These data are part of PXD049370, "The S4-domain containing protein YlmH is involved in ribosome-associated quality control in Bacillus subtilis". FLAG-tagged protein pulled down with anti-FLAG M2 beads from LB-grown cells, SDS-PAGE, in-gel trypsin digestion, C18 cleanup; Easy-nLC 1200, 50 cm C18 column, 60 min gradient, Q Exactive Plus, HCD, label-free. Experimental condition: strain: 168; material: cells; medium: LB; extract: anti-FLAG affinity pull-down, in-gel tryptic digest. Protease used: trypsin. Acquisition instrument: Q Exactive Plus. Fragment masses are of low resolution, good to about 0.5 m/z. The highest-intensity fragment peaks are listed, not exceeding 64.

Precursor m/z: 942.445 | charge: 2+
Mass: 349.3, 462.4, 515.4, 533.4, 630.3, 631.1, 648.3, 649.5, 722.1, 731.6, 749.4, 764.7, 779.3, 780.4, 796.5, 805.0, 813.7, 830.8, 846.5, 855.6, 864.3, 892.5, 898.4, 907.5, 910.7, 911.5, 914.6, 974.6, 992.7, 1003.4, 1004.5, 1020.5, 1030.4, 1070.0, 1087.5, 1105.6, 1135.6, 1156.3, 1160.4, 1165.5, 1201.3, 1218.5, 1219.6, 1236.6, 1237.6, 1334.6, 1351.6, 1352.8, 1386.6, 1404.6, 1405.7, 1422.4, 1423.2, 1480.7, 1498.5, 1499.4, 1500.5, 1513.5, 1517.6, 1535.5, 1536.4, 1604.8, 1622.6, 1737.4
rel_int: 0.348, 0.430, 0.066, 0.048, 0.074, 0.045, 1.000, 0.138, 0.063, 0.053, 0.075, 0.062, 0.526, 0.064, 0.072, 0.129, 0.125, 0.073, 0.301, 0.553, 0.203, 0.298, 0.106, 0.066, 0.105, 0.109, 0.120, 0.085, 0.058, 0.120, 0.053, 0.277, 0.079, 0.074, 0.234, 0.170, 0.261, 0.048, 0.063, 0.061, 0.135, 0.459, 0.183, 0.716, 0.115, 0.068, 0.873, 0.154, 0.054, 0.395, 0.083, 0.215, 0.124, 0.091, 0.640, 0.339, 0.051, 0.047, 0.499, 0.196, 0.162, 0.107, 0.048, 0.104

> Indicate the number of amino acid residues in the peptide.
Peptide length = 16 residues.

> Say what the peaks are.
{"349.3": "y(3)", "462.4": "y(4)", "515.4": "b(5)-H2O", "533.4": "b(5)", "648.3": "y(5) or b(6)", "731.6": "b(7)-H2O", "749.4": "b(7)", "779.3": "y(6)", "780.4": "y(6) isotope", "805.0": "y(13)-H2O++", "855.6": "y(14)-H2O++", "864.3": "b(8)", "892.5": "y(7)", "974.6": "b(9)-H2O", "992.7": "b(9)", "1003.4": "y(8)-NH3", "1004.5": "y(8)-NH3 isotope", "1020.5": "y(8)", "1087.5": "b(10)-H2O", "1105.6": "b(10)", "1135.6": "y(9)", "1218.5": "b(11)-H2O", "1219.6": "b(11)-H2O isotope", "1236.6": "y(10)", "1237.6": "y(10) isotope", "1334.6": "y(11)-NH3", "1351.6": "y(11)", "1352.8": "y(11) isotope", "1404.6": "b(12)-H2O", "1480.7": "y(12)-H2O", "1498.5": "y(12)", "1499.4": "y(12) isotope", "1517.6": "b(13)-H2O", "1535.5": "b(13)", "1536.4": "b(13) isotope", "1604.8": "b(14)-H2O", "1622.6": "b(14)"}

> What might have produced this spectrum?
#1 VGTQFDTDQLMWISDK: 99%

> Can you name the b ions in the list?
b5, b7, b8, b9, b10, b13 and b14.

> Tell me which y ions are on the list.
y3, y4, y6, y7, y8, y9, y10, y11 and y12.